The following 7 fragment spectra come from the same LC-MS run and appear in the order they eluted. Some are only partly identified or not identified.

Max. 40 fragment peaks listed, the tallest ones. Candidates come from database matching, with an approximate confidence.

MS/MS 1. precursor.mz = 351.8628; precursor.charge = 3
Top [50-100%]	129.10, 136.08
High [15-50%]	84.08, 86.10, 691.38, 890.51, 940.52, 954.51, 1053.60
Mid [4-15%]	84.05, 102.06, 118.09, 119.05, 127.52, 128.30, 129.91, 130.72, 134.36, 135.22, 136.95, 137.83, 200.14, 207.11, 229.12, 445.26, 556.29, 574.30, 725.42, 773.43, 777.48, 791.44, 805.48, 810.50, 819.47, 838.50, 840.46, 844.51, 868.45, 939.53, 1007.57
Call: unassigned

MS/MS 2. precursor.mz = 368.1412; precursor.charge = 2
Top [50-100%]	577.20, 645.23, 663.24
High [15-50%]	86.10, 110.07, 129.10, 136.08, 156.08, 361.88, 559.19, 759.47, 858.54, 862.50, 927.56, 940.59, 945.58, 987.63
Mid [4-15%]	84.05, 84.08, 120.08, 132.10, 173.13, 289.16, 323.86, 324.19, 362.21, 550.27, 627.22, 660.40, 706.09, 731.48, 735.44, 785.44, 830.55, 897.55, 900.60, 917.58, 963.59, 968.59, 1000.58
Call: no confident match

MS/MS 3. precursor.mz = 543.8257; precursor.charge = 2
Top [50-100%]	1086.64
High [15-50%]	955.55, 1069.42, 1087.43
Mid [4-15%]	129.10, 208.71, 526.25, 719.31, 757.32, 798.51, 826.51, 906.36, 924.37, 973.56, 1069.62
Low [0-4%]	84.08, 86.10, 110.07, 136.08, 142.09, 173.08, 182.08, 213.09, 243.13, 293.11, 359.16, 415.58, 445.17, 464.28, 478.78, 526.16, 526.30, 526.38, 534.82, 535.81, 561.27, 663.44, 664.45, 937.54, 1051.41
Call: LRKKHYEL
Estimated probability: 0.90
Organism: Homo sapiens
Peak annotations:
- y(4), 561.27
- y(7), 973.56
- b(4), 526.38
- b(5), 663.44
- b(6), 826.51
- b(7), 955.55
- y(2)-18, 243.13
- b(7)-18, 937.54
- a(6), 798.51
- precursor-18^2+, 534.82
- precursor, 1086.64
- imm K-17, 84.08
- imm L/I, 86.10
- imm H, 110.07
- imm Y, 136.08

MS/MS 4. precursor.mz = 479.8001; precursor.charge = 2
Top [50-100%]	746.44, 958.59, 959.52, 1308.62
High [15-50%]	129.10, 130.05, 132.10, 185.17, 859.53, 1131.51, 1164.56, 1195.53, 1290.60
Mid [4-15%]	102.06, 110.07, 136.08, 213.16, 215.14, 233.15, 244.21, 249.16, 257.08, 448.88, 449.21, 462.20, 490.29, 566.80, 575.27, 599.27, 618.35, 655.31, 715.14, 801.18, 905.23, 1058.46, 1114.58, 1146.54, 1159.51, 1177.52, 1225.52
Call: VLKQKETI
Estimated probability: 0.98
Organism: Homo sapiens
Peak annotations:
- y(1), 132.10
- y(2), 233.15
- y(4), 490.29
- y(5), 618.35
- y(6), 746.44
- y(7), 859.53
- b(2), 213.16
- y(2)-18, 215.14
- a(2), 185.17
- precursor, 958.59
- imm E, 102.06

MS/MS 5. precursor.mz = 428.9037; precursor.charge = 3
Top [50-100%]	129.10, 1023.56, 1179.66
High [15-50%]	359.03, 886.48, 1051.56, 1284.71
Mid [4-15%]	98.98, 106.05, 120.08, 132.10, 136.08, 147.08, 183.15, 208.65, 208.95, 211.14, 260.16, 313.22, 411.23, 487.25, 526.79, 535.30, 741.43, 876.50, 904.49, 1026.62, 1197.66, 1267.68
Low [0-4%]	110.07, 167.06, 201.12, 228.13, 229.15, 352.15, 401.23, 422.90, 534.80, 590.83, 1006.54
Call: not identified

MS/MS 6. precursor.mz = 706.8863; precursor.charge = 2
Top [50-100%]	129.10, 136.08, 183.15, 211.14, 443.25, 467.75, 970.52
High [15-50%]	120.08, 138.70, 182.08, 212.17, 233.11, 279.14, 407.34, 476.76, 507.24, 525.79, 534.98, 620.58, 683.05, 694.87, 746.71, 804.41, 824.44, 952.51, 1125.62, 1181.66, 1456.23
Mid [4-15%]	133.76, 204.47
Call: no peptide assigned

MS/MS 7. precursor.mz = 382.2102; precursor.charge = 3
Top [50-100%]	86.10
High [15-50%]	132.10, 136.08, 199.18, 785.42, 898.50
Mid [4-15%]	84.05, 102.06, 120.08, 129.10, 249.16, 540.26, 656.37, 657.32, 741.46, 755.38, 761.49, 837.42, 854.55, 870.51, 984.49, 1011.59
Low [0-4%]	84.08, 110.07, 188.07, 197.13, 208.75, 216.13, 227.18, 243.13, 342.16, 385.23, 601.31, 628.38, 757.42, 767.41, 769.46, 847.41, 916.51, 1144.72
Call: no confident match

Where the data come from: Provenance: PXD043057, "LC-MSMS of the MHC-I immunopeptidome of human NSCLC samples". The sample was obtained from Homo sapiens. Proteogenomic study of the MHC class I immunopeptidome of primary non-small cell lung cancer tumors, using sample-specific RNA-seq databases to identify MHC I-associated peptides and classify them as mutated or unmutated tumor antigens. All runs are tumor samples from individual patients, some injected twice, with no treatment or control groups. Recorded for this sample: material: lung tumor tissue; clinical group: non-small cell lung carcinoma; extract: MHC class I immunoprecipitation (W6/32), eluted peptides. Digestion enzyme: none used. What were the spectra measured on? orbitrap.